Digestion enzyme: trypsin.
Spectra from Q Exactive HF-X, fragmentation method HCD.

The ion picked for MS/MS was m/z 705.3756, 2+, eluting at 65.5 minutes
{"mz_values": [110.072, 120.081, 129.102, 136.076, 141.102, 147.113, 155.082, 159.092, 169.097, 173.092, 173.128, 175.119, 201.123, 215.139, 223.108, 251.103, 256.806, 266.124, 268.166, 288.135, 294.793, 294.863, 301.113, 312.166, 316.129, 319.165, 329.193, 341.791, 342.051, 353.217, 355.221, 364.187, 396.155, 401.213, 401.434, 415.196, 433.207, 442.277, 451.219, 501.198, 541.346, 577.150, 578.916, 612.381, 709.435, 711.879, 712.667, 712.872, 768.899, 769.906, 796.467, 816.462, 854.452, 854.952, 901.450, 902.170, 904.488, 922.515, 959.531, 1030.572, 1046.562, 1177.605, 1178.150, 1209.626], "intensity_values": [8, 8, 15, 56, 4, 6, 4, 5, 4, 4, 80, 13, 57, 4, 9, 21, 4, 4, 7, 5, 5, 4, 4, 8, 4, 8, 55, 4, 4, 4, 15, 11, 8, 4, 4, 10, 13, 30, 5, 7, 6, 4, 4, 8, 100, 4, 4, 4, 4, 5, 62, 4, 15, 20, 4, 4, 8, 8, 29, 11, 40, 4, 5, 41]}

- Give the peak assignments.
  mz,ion
136.076,Y immonium
141.102,int PA-CO
155.082,int PG
169.097,int PA
173.128,a2
175.119,y1
201.123,b2
223.108,int YS-CO
251.103,int YS
268.166,int PAV
312.166,y3-NH3
329.193,y3
355.221,y7²⁺
364.187,b3
433.207,b4-H2O
442.277,y4
451.219,b4
501.198,int YSYS
541.346,y5
612.381,y6
709.435,y7
796.467,y8
959.531,y9
1046.562,y10
1209.626,y11

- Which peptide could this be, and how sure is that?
  TVYSYSPAVIPGR - very strong, 99%

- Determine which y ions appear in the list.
  y1, y3, y4, y5, y6, y7, y8, y9, y10 and y11.

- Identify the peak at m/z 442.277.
  The peak at m/z 442.277 comes from y4, that is, the last 4 residues (IPGR), charge 1+.

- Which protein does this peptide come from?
  mRNA cleavage and polyadenylation factor II complex, subunit CFT1 (CPSF subunit) (A0A0F7SNX2), residues 39 to 51.

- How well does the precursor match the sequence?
  The calculated m/z comes out at 705.3748, for an error of +1.1 ppm.